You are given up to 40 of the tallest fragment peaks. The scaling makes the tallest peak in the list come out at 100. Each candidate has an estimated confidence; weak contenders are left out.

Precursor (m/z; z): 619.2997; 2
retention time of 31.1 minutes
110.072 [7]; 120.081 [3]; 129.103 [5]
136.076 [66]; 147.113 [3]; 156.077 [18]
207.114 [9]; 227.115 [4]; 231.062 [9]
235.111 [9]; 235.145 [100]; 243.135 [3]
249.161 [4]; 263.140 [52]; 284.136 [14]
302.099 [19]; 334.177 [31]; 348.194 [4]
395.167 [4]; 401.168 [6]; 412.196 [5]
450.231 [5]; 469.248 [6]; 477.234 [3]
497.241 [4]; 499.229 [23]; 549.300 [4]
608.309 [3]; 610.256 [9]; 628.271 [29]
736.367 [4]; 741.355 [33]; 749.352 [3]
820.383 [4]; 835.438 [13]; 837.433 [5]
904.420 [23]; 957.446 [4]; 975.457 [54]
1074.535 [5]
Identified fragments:
a2+: 235.145
immonium Y: 136.076
y9+: 975.457
b2+: 263.140
y7+: 741.355
b3+: 334.177
y6+: 628.271
y5+: 499.229
y8+: 904.420
y1+: 156.077
y3+: 284.136
y6-H2O+: 610.256
int. AY-CO: 207.114
int. AY: 235.111
immonium H: 110.072
a4+: 469.248
y10+: 1074.535
y4+: 412.196
y2+: 227.115
int. AYI: 348.194
y9-H2O+: 957.446
b4+: 497.241
y4-NH3+: 395.167
int. AYIE: 477.234
int. IE: 243.135
Candidate: YVAYIESQGAH [high, 99%]
Mods: none | Formula: C56H80N14O18 | Cleavages seen: 10 of 10 | Protein: Lysine-specific demethylase 4B (KDM4B, O94953) | Residues: 31-41 | Observed mass: 1236.585 Da | Residues the ladder does not order: none

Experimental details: The sample derives from Homo sapiens. The experiment used HCD for fragmentation.